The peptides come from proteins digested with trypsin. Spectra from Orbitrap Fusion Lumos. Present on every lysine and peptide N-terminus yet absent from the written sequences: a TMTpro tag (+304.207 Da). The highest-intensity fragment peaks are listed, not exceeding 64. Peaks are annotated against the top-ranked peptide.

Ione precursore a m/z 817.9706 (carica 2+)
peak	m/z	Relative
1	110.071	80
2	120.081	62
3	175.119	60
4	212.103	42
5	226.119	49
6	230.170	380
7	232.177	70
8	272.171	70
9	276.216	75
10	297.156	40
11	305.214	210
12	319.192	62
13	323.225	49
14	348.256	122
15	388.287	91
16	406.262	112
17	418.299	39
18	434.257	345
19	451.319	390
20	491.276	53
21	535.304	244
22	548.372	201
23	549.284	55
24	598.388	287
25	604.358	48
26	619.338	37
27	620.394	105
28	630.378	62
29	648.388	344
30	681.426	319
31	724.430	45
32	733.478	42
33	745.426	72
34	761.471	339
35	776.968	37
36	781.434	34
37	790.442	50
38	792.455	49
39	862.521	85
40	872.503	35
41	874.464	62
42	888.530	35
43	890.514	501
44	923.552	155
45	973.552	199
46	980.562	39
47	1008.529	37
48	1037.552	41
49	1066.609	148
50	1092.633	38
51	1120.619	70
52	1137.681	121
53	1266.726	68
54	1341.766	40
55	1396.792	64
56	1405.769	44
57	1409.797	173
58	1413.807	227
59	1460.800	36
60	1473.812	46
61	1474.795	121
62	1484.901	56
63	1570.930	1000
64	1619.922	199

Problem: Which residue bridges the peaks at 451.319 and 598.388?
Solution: For a gap of 147.069, the match is phenylalanine (F), with residue mass 147.068.

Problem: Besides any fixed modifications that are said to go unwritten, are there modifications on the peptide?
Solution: Yes, the following: oxidation on M6.

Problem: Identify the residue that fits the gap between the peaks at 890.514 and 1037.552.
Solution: The gap equals 147.038 and corresponds to methionine (M) with oxidation, which has a residue mass of 147.035.

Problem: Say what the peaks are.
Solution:
m/z 451.319: y1 +K
m/z 598.388: y2 +F
m/z 745.426: y3 +M(+15.99)
m/z 874.464: y4 +E
m/z 434.257: b1 +E
m/z 535.304: b2 +T
m/z 648.388: b3 +L
m/z 761.471: b4 +L
m/z 890.514: b5 +E
m/z 1037.552: b6 +M(+15.99)
m/z 681.426: y3-CH4SO
m/z 923.552: y5-CH4SO
m/z 1137.681: y7-CH4SO
m/z 630.378: b3-H2O
m/z 872.503: b5-H2O
m/z 973.552: b6-CH4SO
m/z 1120.619: b7-CH4SO
m/z 406.262: a1
m/z 620.394: a3
m/z 733.478: a4
m/z 862.521: a5
m/z 120.081: F immonium
m/z 305.214: intact tag

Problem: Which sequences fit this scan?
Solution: ETLLEM(+15.99)FK (confidence 99%)

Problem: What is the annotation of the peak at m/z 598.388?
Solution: The peak at m/z 598.388 is y2: the last 2 residues (FK), charge 1+.

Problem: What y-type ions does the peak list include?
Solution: y1, y2, y3 and y4.